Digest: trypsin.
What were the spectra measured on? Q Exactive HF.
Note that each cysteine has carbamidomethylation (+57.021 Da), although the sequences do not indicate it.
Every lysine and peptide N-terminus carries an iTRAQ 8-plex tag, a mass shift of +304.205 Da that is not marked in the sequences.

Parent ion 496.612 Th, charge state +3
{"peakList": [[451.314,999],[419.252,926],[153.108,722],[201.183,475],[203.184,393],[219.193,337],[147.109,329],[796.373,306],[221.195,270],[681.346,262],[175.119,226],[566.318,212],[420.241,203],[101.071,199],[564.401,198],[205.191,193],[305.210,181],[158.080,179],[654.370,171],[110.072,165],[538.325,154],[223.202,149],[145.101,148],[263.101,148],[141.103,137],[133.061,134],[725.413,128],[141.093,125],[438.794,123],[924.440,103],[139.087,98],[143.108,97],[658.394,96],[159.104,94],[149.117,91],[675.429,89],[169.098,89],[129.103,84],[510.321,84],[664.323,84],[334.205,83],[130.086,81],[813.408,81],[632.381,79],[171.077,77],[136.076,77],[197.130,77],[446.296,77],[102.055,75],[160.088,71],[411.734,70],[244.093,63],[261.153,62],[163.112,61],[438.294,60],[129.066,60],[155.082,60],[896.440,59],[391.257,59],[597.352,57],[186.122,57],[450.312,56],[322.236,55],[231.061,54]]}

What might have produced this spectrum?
{"NFDDQLK": "99%"}

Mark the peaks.
y1 = 451.314; b1 = 419.252; b4 = 796.373; b3 = 681.346; b2 = 566.318; imm. Q = 101.071; y2 = 564.401; tag ion = 305.210; a2 = 538.325; y3-NH3 = 675.429; b3-NH3 = 664.323; a1 = 391.257

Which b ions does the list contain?
b1, b2, b3 and b4.